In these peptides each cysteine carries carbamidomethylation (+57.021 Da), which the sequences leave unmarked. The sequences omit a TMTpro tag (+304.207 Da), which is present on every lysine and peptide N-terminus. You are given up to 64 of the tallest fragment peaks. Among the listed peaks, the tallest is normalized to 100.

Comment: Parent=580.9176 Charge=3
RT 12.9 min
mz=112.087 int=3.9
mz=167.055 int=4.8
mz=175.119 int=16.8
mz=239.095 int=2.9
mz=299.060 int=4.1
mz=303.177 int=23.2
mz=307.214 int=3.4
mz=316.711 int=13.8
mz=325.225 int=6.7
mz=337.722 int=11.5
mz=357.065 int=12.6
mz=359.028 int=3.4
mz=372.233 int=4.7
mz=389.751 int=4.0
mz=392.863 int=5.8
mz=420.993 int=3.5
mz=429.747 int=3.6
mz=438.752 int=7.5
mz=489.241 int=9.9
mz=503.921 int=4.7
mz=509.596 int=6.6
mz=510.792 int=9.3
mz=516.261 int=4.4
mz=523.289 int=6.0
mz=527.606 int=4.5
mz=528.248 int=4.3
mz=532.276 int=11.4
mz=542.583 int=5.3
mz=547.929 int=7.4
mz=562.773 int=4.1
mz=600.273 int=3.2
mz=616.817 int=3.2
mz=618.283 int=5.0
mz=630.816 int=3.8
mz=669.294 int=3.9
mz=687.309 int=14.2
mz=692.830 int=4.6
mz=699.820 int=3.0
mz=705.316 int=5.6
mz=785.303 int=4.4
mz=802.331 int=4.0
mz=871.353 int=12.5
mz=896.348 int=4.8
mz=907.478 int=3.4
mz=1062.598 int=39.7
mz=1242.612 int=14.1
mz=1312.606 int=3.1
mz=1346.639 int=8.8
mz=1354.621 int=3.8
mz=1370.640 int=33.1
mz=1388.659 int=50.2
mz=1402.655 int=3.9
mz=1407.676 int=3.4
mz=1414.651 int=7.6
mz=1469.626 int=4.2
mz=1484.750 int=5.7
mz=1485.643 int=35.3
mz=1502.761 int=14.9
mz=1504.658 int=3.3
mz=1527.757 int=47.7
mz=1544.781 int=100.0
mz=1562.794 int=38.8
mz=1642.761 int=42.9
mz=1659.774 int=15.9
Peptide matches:
1) GRRS(ph)DS(ph)EGEQR: probable, 90%
PTMs: phosphorylation on S4 and phosphorylation on S6 | Molecular formula: C55[13C]7H108N22[15N]2O30P2 | Error: -0.2 ppm | Share of listed intensity explained: 13% | Backbone bonds with an ion: 5 of 10 | Protein match: Splicing factor Cactin (Cactin, Q9CS00) | Position in protein: 77-87 | Taxon: Mus musculus | Precursor neutral mass: 1739.731 Da | Residues whose order the peaks leave open: G1-R3, S4-S6, G8-E9
Marked peaks:
mz=112.087 int=3.9 (immonium R-NH3)
mz=167.055 int=4.8 (unassigned)
mz=175.119 int=16.8 (y1)
mz=239.095 int=2.9 (unassigned)
mz=299.060 int=4.1 (unassigned)
mz=303.177 int=23.2 (y2)
mz=307.214 int=3.4 (unassigned)
mz=316.711 int=13.8 (unassigned)
mz=325.225 int=6.7 (unassigned)
mz=337.722 int=11.5 (b3 2+)
mz=357.065 int=12.6 (unassigned)
mz=359.028 int=3.4 (unassigned)
mz=372.233 int=4.7 (b4-H3PO4 2+)
mz=389.751 int=4.0 (unassigned)
mz=392.863 int=5.8 (unassigned)
mz=420.993 int=3.5 (unassigned)
mz=429.747 int=3.6 (b5-H3PO4 2+)
mz=438.752 int=7.5 (unassigned)
mz=489.241 int=9.9 (y4)
mz=503.921 int=4.7 (unassigned)
mz=509.596 int=6.6 (unassigned)
mz=510.792 int=9.3 (unassigned)
mz=516.261 int=4.4 (unassigned)
mz=523.289 int=6.0 (unassigned)
mz=527.606 int=4.5 (unassigned)
mz=528.248 int=4.3 (unassigned)
mz=532.276 int=11.4 (unassigned)
mz=542.583 int=5.3 (unassigned)
mz=547.929 int=7.4 (unassigned)
mz=562.773 int=4.1 (unassigned)
mz=600.273 int=3.2 (y5-H2O)
mz=616.817 int=3.2 (unassigned)
mz=618.283 int=5.0 (y5)
mz=630.816 int=3.8 (unassigned)
mz=669.294 int=3.9 (unassigned)
mz=687.309 int=14.2 (y6-H3PO4)
mz=692.830 int=4.6 (unassigned)
mz=699.820 int=3.0 (unassigned)
mz=705.316 int=5.6 (unassigned)
mz=785.303 int=4.4 (unassigned)
mz=802.331 int=4.0 (y7-H3PO4)
mz=871.353 int=12.5 (unassigned)
mz=896.348 int=4.8 (unassigned)
mz=907.478 int=3.4 (unassigned)
mz=1062.598 int=39.7 (unassigned)
mz=1242.612 int=14.1 (unassigned)
mz=1312.606 int=3.1 (unassigned)
mz=1346.639 int=8.8 (unassigned)
mz=1354.621 int=3.8 (unassigned)
mz=1370.640 int=33.1 (unassigned)
mz=1388.659 int=50.2 (unassigned)
mz=1402.655 int=3.9 (unassigned)
mz=1407.676 int=3.4 (unassigned)
mz=1414.651 int=7.6 (unassigned)
mz=1469.626 int=4.2 (unassigned)
mz=1484.750 int=5.7 (unassigned)
mz=1485.643 int=35.3 (unassigned)
mz=1502.761 int=14.9 (unassigned)
mz=1504.658 int=3.3 (unassigned)
mz=1527.757 int=47.7 (unassigned)
mz=1544.781 int=100.0 (unassigned)
mz=1562.794 int=38.8 (unassigned)
mz=1642.761 int=42.9 (unassigned)
mz=1659.774 int=15.9 (unassigned)

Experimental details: Sampled organism(s): Mus musculus. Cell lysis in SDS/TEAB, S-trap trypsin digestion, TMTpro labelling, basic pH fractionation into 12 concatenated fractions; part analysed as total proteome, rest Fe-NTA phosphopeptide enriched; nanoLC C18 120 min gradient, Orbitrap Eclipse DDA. Conditions of this sample: material: chondrocytes; extract: phosphopeptide enriched (Fe-NTA); fraction: 11. The proteins underwent trypsin digestion.